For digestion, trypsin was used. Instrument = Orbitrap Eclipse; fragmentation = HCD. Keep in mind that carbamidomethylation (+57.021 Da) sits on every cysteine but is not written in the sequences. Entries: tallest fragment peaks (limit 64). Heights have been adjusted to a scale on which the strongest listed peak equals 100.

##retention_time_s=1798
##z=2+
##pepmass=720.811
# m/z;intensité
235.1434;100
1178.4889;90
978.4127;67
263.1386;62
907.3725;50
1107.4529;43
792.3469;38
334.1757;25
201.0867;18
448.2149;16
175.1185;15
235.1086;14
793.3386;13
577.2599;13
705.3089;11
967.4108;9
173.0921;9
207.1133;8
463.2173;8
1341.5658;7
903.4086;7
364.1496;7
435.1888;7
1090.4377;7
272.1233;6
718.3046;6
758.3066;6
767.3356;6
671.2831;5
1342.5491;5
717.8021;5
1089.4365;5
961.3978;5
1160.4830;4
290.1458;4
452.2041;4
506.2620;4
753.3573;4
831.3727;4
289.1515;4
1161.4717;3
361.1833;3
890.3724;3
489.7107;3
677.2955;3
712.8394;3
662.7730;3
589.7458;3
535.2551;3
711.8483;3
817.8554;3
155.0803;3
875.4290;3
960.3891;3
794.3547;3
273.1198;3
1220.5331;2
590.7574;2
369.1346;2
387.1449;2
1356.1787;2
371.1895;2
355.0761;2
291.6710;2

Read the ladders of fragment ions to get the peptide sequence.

The neutral mass of the precursor (m/z 720.811, 2+) is 1439.607 Da.

Reading from the C-terminal end, the y series starts at water plus a proton (19.018):
y1 175.1185: +156.1007 = R
y2 290.1458: +115.0273 = D
y3 361.1833: +71.0375 = A
y4 448.2149: +87.0316 = S
y5 577.2599: +129.0450 = E
y6 705.3089: +128.0490 = Q
y7 792.3469: +87.0380 = S
y8 907.3725: +115.0256 = D
y9 978.4127: +71.0402 = A
y10 1107.4529: +129.0402 = E
y11 1178.4889: +71.0360 = A
y12 1341.5658: +163.0769 = Y
The whole peptide (MH+) lies 99.05 above the last y ion, matching V

b ladder (N-terminus first), start = proton (1.007):
b2 263.1386: +262.1313 = a gap that fits V + Y (order open)
b3 334.1757: +71.0371 = A
b4 463.2173: +129.0416 = E

The spectrum matches VYAEADSQESADR, whose calculated mass is 1439.616 Da.

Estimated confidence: near certain
Fragment assignments:
int. AE-CO: 173.0921
y1: 175.1185
int. AE: 201.0867
int. YA-CO: 207.1133
int. YA: 235.1086
a2: 235.1434
b2: 263.1386
int. AEA: 272.1233
y2-NH3: 273.1198
y2: 290.1458
b3: 334.1757
y3: 361.1833
int. YAE: 364.1496
int. YAEA: 435.1888
y4: 448.2149
b4: 463.2173
y9^2+: 489.7107
y5: 577.2599
y11^2+: 589.7458
y12-NH3^2+: 662.7730
y12^2+: 671.2831
y6: 705.3089
b7-H2O: 718.3046
y7: 792.3469
y8: 907.3725
y9: 978.4127
y10-H2O: 1089.4365
y10-NH3: 1090.4377
y10: 1107.4529
y11-H2O: 1160.4830
y11-NH3: 1161.4717
y11: 1178.4889
y12: 1341.5658